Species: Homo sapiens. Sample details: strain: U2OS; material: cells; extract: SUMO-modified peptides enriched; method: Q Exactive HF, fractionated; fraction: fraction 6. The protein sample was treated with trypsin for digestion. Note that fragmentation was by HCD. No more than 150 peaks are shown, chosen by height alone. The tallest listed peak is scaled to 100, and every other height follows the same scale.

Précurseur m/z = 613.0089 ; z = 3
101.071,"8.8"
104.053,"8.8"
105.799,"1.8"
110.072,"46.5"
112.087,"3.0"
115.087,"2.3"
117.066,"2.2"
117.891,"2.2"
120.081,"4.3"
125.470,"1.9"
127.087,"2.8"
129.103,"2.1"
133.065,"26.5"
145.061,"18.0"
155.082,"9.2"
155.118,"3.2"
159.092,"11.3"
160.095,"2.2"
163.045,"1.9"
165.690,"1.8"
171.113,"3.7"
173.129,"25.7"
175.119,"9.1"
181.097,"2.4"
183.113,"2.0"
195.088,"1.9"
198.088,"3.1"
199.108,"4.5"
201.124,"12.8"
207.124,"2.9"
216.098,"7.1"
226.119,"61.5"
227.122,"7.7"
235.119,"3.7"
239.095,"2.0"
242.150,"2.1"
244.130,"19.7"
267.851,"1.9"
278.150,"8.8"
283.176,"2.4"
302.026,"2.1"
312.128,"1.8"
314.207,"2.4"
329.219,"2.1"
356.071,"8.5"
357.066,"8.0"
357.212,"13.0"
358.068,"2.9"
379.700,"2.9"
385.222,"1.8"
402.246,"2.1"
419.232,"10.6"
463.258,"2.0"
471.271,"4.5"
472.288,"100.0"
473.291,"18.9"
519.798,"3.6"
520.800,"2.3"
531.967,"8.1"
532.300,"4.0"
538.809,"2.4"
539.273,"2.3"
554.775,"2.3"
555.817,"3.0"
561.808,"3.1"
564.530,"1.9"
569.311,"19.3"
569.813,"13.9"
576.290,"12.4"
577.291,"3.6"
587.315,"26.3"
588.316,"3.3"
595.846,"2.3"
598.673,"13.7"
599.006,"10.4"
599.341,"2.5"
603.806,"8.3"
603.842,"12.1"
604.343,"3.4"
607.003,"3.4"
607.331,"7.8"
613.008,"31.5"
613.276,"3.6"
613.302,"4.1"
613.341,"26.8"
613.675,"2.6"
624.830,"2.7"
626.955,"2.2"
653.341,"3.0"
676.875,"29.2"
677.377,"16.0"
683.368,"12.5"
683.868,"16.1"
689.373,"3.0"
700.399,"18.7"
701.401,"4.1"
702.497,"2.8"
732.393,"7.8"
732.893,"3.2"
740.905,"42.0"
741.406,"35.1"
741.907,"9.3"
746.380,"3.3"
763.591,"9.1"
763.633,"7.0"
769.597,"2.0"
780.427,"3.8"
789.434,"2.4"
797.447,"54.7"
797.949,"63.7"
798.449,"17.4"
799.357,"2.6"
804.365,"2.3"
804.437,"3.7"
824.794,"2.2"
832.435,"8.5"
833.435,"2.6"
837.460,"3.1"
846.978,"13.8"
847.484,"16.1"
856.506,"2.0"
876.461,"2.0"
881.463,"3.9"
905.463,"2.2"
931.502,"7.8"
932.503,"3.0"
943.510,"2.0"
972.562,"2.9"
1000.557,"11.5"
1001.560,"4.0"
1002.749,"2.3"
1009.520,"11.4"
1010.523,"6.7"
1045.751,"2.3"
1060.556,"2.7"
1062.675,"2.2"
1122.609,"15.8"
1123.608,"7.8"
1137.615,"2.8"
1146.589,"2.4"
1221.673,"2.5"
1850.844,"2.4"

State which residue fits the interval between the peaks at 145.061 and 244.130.
Taking the difference yields 99.069, in agreement with valine (V), residue mass 99.068.

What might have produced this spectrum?
(carb)-TVLQYRPVHIDPISR [almost certain]

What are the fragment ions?
175.119 (y1+ +R); 472.288 (y4+ +PIS); 587.315 (y5+ +D); 700.399 (y6+ +I); 837.460 (y7+ +H); 419.232 (y7++); 676.875 (y11++); 740.905 (y12++ +Q); 797.447 (y13++ +L); 531.967 (y13+++); 846.978 (y14++ +V); 145.061 (b1+ +(carb)-T); 244.130 (b2+ +V); 357.212 (b3+ +L); 804.437 (b6+ +QYR); 1000.557 (b8+ +PV); 1137.615 (b9+ +H); 569.311 (b9++); 683.368 (b11++ +ID); 732.393 (y12-NH3++); 226.119 (b2-H2O+); 117.066 (a1+); 329.219 (a3+); 972.562 (a8+); 607.003 (precursor-H2O+++); 607.331 (precursor-NH3+++); 613.008 (precursor+++); 173.129 (int IS-CO); 183.113 (int IS-H2O); 201.124 (int IS); 242.150 (int LQ); 101.071 (imm(Q)); 110.072 (imm(H)); 112.087 (imm(R-NH3)); 227.122 (b2-H2O+ isotope); 473.291 (y4+ isotope); 532.300 (y13+++ isotope); 569.813 (b9++ isotope); 588.316 (y5+ isotope); 613.341 (precursor+++ isotope); 613.675 (precursor+++ 2nd isotope); 677.377 (y11++ isotope); 683.868 (b11++ isotope); 701.401 (y6+ isotope); 732.893 (y12-NH3++ isotope); 741.406 (y12++ isotope); 741.907 (y12++ 2nd isotope); 797.949 (y13++ isotope); 798.449 (y13++ 2nd isotope); 847.484 (y14++ isotope); 1001.560 (b8+ isotope)